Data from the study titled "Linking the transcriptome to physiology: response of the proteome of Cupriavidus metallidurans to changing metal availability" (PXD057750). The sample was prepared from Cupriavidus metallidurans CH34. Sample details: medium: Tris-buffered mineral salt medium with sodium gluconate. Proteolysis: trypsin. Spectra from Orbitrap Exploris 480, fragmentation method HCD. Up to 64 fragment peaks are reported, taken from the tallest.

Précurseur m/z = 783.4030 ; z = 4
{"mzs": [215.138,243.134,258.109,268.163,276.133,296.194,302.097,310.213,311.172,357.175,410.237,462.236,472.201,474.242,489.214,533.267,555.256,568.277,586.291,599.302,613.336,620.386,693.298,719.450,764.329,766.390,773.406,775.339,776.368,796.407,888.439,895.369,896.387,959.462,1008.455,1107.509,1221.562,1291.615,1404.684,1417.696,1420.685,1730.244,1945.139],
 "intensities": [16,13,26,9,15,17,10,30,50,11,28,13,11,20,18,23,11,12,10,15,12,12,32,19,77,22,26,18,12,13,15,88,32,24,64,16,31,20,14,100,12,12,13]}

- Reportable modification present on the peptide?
  Yes. Mods: carbamidomethylation on C3 and carbamidomethylation on C26.

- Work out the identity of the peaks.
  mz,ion
462.236,y4
533.267,y5
693.298,y6
764.329,y7
895.369,y8
1008.455,y9
1107.509,y10
1221.562,y11
1417.696,y13
489.214,b5
775.339,b8
888.439,b9
959.462,b10
1291.615,b14
1404.684,b15
268.163,internal GLP
276.133,internal AFG
310.213,internal LPV
311.172,internal PVN
410.237,internal PVNV

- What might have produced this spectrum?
  TAC(cam)GVTQGLAFGAGLPVIPVNVLMAC(cam)AESAR
Probability: 99%